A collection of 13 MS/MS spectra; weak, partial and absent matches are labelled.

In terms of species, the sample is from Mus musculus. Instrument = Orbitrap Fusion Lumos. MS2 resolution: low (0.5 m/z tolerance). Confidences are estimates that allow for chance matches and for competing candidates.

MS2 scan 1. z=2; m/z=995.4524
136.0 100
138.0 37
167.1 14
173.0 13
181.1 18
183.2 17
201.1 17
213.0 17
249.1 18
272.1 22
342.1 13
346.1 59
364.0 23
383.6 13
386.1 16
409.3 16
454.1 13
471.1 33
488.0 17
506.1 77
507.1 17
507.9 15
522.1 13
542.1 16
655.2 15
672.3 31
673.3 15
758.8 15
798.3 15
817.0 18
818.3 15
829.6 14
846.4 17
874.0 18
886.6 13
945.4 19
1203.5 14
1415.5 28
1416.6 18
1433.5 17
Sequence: ISYIPDEEVSSPS[Phospho]PPHR
Estimated confidence: firm
Fragment assignments: 136.0 immonium Y; 506.1 y4; 346.1 b3-H2O; 672.3 y6-H3PO4; 1415.5 y13-H3PO4; 364.0 b3; 945.4 y9-H3PO4; 846.4 y8-H3PO4; 201.1 b2; 183.2 b2-H2O; 507.1 y4 13C; 409.3 y3; 655.2 y5-H2O; 1203.5 y11-H3PO4; 522.1 y9(2+); 173.0 a2; 886.6 y15-H2O(2+)

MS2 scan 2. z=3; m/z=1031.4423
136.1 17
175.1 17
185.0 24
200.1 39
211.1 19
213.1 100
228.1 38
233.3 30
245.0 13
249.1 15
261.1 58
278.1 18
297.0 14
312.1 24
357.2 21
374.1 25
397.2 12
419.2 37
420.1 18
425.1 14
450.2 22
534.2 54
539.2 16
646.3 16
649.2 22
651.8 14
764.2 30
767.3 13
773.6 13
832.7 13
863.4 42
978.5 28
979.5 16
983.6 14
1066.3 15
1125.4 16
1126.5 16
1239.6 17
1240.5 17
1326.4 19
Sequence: no peptide assigned

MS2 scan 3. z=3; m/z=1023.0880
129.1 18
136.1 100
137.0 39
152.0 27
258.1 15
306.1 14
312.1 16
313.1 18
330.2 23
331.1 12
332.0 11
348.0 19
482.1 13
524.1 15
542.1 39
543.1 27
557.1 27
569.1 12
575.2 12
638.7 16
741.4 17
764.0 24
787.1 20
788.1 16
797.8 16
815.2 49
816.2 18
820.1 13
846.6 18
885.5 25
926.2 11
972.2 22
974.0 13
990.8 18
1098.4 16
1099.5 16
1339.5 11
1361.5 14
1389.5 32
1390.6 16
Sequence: unassigned

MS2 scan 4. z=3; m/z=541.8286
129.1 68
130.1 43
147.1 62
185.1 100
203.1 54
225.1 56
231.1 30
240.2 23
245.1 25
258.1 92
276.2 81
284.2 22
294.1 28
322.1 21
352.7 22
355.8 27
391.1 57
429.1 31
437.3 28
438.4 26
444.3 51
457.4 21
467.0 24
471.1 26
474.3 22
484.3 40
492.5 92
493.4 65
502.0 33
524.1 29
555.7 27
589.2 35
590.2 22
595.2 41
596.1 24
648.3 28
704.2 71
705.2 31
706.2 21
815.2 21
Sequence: DDSHS[Phospho]AEDS[Phospho]EDEK
Estimated confidence: tentative
Next best: DDS[Phospho]HSAEDS[Phospho]EDEK (tentative)
The peaks do not settle the modification site.
Fragment assignments under the best match: 276.2 y2; 129.1 y1-H2O; 147.1 y1; 391.1 y3; 203.1 a2; 595.2 b6-H3PO4; 589.2 y5-H3PO4; 502.0 y8(2+); 231.1 b2; 524.1 b5-H3PO4; 648.3 y11-H3PO4(2+); 437.3 b4-H2O; 352.7 y6-H3PO4(2+)

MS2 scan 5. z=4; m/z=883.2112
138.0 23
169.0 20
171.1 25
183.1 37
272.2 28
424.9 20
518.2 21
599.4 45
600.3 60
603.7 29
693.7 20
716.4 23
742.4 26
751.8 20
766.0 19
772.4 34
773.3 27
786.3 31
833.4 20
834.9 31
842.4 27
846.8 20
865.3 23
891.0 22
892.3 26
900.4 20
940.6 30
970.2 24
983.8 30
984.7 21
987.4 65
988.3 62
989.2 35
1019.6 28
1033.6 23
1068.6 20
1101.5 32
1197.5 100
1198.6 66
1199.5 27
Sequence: not identified

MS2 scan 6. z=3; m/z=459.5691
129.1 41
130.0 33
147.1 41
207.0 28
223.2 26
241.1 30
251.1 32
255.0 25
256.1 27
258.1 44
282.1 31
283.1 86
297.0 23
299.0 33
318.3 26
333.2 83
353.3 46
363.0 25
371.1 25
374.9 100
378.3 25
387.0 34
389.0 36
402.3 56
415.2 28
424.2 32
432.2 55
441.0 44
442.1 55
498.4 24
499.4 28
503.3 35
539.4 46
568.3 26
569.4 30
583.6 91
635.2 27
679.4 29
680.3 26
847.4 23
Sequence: LTRPAAS[Phospho]PAVGEK
Estimated confidence: firm
Fragment assignments: 583.6 y12-H3PO4(2+); 333.2 y3; 432.2 y4; 353.3 b3-H2O; 539.4 b5; 147.1 y1; 129.1 y1-H2O; 389.0 b8-H3PO4(2+) or b7(2+); 503.3 y5; 424.2 b9-H3PO4(2+); 679.4 b7-H3PO4; 415.2 y4-NH3

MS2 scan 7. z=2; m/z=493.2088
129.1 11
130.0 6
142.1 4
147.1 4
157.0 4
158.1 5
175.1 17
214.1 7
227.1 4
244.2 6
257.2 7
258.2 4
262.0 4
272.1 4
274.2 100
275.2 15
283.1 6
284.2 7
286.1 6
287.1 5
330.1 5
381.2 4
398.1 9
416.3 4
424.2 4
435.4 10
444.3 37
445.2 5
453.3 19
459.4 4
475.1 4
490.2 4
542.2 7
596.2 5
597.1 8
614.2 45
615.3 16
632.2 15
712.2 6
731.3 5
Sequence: RGS[Phospho]DTDVR
Estimated confidence: firm
Fragment assignments: 274.2 y2; 614.2 b6-H3PO4; 444.3 precursor-H3PO4(2+); 175.1 y1; 615.3 b6-H3PO4 13C; 129.1 a1; 398.1 b4-H3PO4; 597.1 b5; 257.2 y2-NH3; 214.1 b2; 283.1 b3-H3PO4; 712.2 b6; 158.1 y1-NH3; 731.3 y7-H3PO4; 490.2 y4; 381.2 b3; 157.0 y1-H2O

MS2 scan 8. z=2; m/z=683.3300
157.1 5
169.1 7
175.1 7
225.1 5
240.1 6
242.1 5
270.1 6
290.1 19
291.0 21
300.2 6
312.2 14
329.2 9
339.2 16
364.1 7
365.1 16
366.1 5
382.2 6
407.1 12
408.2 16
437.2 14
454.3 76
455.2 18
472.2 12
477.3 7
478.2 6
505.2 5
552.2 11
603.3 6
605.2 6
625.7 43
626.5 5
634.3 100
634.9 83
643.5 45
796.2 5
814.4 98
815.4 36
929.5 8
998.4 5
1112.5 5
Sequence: RIS[Phospho]DPLTSSPGR
Estimated confidence: firm
Fragment assignments: 634.3 precursor-H3PO4(2+); 814.4 y8; 454.3 b4-H3PO4; 815.4 y8 13C; 455.2 b4-H3PO4 13C; 408.2 y8(2+); 339.2 b3-H3PO4; 437.2 b3; 312.2 y3-NH3; 552.2 b4; 329.2 y3; 929.5 y9; 175.1 y1; 270.1 b2; 605.2 y11(2+); 998.4 y10-H3PO4; 157.1 y1-H2O; 242.1 a2

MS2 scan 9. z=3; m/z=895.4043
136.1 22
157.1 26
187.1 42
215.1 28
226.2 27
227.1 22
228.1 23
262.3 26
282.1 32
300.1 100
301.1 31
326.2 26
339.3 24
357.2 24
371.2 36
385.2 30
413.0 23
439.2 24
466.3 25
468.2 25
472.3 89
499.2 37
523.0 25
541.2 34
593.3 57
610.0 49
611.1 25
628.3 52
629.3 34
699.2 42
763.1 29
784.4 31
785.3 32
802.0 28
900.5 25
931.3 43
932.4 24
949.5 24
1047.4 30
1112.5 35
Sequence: unknown

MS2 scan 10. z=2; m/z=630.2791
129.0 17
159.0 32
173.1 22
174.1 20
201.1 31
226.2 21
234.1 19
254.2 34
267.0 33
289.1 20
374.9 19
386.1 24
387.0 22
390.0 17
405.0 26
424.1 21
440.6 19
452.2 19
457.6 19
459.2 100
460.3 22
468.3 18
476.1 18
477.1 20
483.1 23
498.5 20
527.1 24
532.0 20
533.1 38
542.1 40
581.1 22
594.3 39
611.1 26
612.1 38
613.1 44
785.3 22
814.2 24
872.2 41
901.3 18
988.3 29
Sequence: ASLSSSST[Phospho]PQSK
Estimated confidence: fair
Next best: ASLSSS[Phospho]STPQSK (speculative); ASLSSSS[Phospho]TPQSK (speculative)
The peaks do not settle the modification site.
Fragment assignments under the best match: 459.2 y4; 542.1 y5-H3PO4; 533.1 b6; 254.2 b3-H2O; 159.0 b2; 988.3 y9; 814.2 y7; 581.1 precursor-H3PO4(2+); 460.3 y4 13C; 234.1 y2; 901.3 y8; 129.0 y1-H2O

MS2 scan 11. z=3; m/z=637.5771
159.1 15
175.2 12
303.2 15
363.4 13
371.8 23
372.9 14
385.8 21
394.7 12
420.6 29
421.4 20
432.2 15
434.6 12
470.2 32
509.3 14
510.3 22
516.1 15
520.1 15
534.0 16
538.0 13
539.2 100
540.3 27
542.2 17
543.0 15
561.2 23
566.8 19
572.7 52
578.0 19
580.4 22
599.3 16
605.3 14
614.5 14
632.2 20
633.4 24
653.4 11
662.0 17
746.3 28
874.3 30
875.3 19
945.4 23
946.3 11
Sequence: S[Phospho]VSHGS[Phospho]NHAQNAEEQR
Estimated confidence: tentative
Next best: SVS[Phospho]HGS[Phospho]NHAQNAEEQR (speculative); S[Phospho]VS[Phospho]HGSNHAQNAEEQR (speculative)
The peaks do not settle the modification site.
Fragment assignments under the best match: 470.2 b9-H3PO4(2+); 874.3 y7; 746.3 y6; 633.4 y11-H3PO4(2+); 561.2 y4; 945.4 y8; 510.3 b9-H2O(2+); 632.2 y5; 875.3 y7 13C; 662.0 y12-H3PO4(2+); 303.2 y2; 432.2 y3; 605.3 precursor-H3PO4(3+); 175.2 y1; 434.6 b8-H3PO4(2+); 946.3 y8 13C

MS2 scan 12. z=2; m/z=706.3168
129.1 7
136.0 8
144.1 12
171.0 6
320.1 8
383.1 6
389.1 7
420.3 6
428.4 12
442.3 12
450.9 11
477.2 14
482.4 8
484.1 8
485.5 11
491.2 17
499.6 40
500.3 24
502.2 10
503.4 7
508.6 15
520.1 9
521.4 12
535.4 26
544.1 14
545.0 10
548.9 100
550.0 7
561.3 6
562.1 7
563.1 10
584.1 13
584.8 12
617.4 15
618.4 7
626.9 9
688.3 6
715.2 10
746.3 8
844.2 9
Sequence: YRS[Phospho]IDEHDAII
Estimated confidence: firm
Fragment assignments: 548.9 b8(2+); 499.6 b8-H3PO4(2+); 535.4 b9-H3PO4(2+); 491.2 b7(2+); 617.4 b5-H3PO4; 442.3 b7-H3PO4(2+); 715.2 b5; 502.2 b4-H3PO4; 844.2 b6; 746.3 b6-H3PO4; 320.1 b2; 389.1 b3-H3PO4; 618.4 b5-H3PO4 13C

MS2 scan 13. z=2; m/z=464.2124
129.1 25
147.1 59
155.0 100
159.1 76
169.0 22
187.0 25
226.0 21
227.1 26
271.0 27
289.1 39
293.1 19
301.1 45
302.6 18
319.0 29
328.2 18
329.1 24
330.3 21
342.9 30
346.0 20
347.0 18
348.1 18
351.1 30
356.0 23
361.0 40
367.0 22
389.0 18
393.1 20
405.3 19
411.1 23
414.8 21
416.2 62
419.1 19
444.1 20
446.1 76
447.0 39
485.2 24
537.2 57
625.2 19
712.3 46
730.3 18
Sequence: VSASS[Phospho]PTAK
Estimated confidence: tentative
Next best: VS[Phospho]ASSPTAK (speculative); VSAS[Phospho]SPTAK (speculative)
The peaks do not settle the modification site.
Fragment assignments under the best match: 159.1 a2; 416.2 y4; 147.1 y1; 319.0 y3; 187.0 b2; 129.1 y1-H2O; 485.2 y5-H3PO4; 169.0 b2-H2O; 414.8 y8(2+); 730.3 y8-H3PO4